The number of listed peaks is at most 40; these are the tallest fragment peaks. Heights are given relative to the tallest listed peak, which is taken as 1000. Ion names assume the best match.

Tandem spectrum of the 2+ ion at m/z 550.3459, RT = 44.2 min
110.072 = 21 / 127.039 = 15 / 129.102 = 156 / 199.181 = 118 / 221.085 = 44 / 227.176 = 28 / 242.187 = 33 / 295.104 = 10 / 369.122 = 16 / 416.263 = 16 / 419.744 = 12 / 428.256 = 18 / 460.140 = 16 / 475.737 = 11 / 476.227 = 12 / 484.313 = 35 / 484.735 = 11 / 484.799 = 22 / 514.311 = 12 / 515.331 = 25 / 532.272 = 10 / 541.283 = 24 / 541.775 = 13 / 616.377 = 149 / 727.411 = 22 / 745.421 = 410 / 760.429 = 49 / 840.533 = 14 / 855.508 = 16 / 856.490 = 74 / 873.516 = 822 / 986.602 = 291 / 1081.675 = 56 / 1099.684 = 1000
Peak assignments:
y3 +RQI	416.263
y4 +V	515.331
y5 +T	616.377
y6 +E	745.421
y7 +K	873.516
y8 +L	986.602
b2 +IL	227.176
b4 +KE	484.313
b7 +TVR	840.533
b8^2+ +Q	484.799
y6-H2O	727.411
y7-H2O	855.508
y7-NH3	856.490
y7-H2O^2+	428.256
a2	199.181
parent	1099.684
int LK	242.187
Call: ILKETVRQI, probability 99%
Mods: none
Elemental formula: C49H90N14O14
Calculated monoisotopic mass: 1098.6761 Da
Mass error: +1.0 ppm
Bonds covered: 8 of 8
From protein: Nuclear receptor coactivator 3 (NCOA3, Q9Y6Q9)
Location: 71-79

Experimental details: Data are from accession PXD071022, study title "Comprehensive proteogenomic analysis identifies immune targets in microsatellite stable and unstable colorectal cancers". The material is from Homo sapiens. Conditions of this sample: material: primary tumor tissue (colon); clinical group: colorectal adenocarcinoma; extract: HLA class I peptides (W6/32 immunoprecipitation). No protease digestion was performed before the peptides were measured. Acquired on Orbitrap Ascend.